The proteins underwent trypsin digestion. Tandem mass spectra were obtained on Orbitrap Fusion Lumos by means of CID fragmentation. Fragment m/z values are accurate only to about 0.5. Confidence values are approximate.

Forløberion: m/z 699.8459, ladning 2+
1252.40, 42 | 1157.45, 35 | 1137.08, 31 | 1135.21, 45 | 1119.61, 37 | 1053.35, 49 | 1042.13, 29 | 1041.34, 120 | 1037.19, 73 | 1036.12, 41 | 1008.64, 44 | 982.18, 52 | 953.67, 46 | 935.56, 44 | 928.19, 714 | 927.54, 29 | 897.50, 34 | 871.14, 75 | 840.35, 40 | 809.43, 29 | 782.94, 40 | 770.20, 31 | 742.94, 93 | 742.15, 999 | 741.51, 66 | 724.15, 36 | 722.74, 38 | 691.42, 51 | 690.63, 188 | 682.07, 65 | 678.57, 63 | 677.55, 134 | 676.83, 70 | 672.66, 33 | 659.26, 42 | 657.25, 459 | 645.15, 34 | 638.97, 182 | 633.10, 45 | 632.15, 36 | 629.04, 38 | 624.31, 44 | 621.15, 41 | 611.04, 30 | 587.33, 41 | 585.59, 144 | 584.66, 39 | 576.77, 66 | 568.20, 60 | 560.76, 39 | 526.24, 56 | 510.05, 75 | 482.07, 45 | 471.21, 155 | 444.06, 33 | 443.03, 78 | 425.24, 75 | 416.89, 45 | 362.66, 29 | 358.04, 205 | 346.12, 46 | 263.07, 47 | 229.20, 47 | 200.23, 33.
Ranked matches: {"LDEIGEPDLAGNR": "firm"}
PTMs: none; Chemical formula: C58H95N17O23; Precursor mass error: -1.0 ppm; Share of listed intensity explained: 63%; Bond coverage: 8 of 12; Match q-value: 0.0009
Peaks accounted for: 346.12 y3, 358.04 b3, 416.89 y4, 443.03 a4, 471.21 b4, 510.05 b5-H2O, 585.59 y11(2+), 638.97 b6-H2O, 645.15 y6, 657.25 b6, 690.63 precursor-H2O(2+), 724.15 y7-H2O, 742.15 y7, 871.14 y8, 928.19 y9, 982.18 b9, 1041.34 y10, 1053.35 b10